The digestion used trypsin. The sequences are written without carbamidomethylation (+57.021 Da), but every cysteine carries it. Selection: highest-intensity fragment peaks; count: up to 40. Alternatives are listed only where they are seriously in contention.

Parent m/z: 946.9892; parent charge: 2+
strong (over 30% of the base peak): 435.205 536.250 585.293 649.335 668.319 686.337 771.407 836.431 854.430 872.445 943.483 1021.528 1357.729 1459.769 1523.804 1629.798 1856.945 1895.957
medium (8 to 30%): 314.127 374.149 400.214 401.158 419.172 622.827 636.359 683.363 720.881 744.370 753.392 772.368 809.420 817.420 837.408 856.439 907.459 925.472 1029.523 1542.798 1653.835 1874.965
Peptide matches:
* SALQNATSVASTLLTTESV (0.90)
Modifications: none; Elemental formula: C79H137N21O32; Bond coverage: 8 of 18; Termini: one end was not made by the enzyme; Order not fixed by the main ion series: S1-Q4, N5-A6, S8-V9, S11-L13, T16-V19
Peak assignments: {"y(5)": 536.250, "b(6)": 585.293, "b(10)": 943.483, "b(9)": 872.445, "y(6)": 649.335, "y(4)": 435.205, "b(9)-H2O": 854.430, "b(7)-H2O": 668.319, "b(7)": 686.337, "b(14)": 1357.729, "y(10)": 1021.528, "b(10)-H2O": 925.472, "b(16)-NH3": 1542.798, "b(4)": 400.214, "internal-TTES": 419.172}